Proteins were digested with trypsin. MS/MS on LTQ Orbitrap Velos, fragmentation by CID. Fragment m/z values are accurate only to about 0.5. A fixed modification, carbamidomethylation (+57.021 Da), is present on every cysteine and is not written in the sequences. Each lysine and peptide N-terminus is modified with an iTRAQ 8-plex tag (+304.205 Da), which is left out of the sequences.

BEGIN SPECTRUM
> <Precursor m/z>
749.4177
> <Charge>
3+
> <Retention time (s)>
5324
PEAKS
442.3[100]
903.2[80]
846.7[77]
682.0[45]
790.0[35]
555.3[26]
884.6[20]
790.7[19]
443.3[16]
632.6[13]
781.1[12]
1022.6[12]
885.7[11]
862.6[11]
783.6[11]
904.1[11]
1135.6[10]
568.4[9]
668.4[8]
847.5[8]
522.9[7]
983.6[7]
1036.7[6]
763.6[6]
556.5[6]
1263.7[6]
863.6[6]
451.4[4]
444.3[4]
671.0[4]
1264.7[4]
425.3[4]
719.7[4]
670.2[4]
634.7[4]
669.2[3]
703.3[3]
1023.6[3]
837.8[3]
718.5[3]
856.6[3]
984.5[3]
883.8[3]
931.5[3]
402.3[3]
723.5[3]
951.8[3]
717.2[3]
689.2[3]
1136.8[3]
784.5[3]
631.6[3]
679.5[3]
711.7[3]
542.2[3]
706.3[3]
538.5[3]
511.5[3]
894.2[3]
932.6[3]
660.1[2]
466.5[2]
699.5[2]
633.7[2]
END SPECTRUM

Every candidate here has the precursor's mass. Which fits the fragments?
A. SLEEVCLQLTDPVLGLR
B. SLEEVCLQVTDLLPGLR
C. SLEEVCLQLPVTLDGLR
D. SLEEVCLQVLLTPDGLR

B, namely SLEEVCLQVTDLLPGLR. Tally of matched b and y ions: 8 for A, 12 for B, 8 for C and 10 for D.

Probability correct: 0.99
Explained peaks: 442.3: y4 | 903.2: b13 2+ | 846.7: b12 2+ | 682.0: b9 2+ | 790.0: b11 2+ | 555.3: y5 | 884.6: y8 | 443.3: y4 iso1 | 632.6: b8 2+ | 781.1: b11-H2O 2+ | 1022.6: b6 | 885.7: y8 iso1 | 862.6: b5 | 783.6: y7 | 1135.6: b7 | 568.4: b7 2+ | 668.4: y6 | 983.6: y9 | 1036.7: b16 2+ | 763.6: b4 | 1263.7: b8 | 863.6: b5 iso1 | 1264.7: b8 iso1 | 425.3: y4-NH3 | 669.2: y6 iso1 | 1023.6: b6 iso1 | 984.5: y9 iso1 | 1136.8: b7 iso1 | 784.5: y7 iso1